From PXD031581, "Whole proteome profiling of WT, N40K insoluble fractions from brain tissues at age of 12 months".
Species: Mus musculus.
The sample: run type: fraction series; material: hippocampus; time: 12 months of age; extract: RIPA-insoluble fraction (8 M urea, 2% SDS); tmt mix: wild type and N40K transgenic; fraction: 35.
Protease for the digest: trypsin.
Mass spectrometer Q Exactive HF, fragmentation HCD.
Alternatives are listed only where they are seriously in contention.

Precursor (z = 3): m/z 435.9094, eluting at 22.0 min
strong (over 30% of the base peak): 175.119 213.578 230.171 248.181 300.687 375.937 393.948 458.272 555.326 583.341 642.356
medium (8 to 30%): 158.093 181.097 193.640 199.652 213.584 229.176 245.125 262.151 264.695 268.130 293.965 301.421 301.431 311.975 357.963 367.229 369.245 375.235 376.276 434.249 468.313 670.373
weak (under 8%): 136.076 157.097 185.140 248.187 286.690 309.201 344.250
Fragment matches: 175.119 is y(1) +R, 262.151 is y(2) +S, 375.235 is y(3) +L, 193.640 is b(1)²⁺ +(tmt)-R, 300.687 is b(3)²⁺ +VD, 158.093 is y(1)-NH3, 245.125 is y(2)-NH3, 458.272 is y(4)-CH4SO, 555.326 is y(5)-CH4SO, 642.356 is y(6)-CH4SO, 468.313 is b(2)-NH3, 583.341 is b(3)-NH3, 670.373 is b(4)-NH3, 230.171 is intact tag
Proposed peptides:
1. (tmt)-RVDSPM(ox)LSR (prob. 98%)
Modifications: a TMT 6/10/11-plex tag on the N-terminus and oxidation on M6
Intensity explained: 47%
Bond coverage: 5 of 8
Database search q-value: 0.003
Taxon: Mus musculus